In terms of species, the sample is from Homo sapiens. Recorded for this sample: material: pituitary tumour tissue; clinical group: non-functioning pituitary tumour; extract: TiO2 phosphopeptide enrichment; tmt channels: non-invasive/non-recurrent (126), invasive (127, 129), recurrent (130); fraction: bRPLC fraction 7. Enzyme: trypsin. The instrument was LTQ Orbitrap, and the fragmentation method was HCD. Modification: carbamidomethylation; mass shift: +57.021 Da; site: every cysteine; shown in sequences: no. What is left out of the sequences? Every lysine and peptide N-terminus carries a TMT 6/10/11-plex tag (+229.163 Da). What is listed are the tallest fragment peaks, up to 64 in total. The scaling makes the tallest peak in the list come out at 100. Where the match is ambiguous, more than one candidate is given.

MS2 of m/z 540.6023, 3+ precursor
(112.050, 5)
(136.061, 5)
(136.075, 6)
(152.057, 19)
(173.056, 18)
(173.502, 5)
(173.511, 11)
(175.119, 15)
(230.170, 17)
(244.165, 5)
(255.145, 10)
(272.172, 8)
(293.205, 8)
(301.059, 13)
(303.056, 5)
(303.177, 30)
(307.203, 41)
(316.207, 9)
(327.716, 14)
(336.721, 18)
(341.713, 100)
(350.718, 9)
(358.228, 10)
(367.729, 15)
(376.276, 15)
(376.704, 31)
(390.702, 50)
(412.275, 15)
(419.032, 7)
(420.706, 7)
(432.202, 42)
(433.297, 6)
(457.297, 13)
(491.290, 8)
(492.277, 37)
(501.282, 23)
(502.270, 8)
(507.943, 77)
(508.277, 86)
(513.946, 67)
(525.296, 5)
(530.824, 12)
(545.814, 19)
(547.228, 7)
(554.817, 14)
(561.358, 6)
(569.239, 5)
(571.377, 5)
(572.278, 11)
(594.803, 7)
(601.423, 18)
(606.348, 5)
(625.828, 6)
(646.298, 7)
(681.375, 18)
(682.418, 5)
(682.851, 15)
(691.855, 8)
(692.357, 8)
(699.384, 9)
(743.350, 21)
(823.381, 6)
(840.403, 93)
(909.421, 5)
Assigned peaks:
y1	175.119
tag ion	230.170
y2-NH3	255.145
y2	272.172
b4++	307.203
b5-H3PO4++	341.713
b2	358.228
b5++	390.702
y7++	420.706
y3	432.202
b3	457.297
p-H3PO4+++	507.943
p-H3PO4+++ isotope	508.277
b9-H3PO4++	545.814
y4	547.228
int PPVDC	569.239
b9++	594.803
b10-H3PO4++	625.828
y5	646.298
b5-H3PO4	682.418
y6	743.350
y7-NH3	823.381
y7	840.403
y8-H3PO4	909.421
Best hit: GAVRS[+79.9663]PPVDCPR, probability 99%
PTMs: phosphorylation on S5; Theoretical neutral mass: 1618.7854 Da; Precursor mass error: -0.2 ppm; Intensity explained: 55%; Backbone bonds with an ion: 10 of 11; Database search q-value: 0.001; Protein match: F-actin-uncapping protein LRRC16A (CARMIL1, Q5VZK9); Organism: Homo sapiens; Measured neutral mass: 1618.785 Da; Stretches of unproven order: G1-A2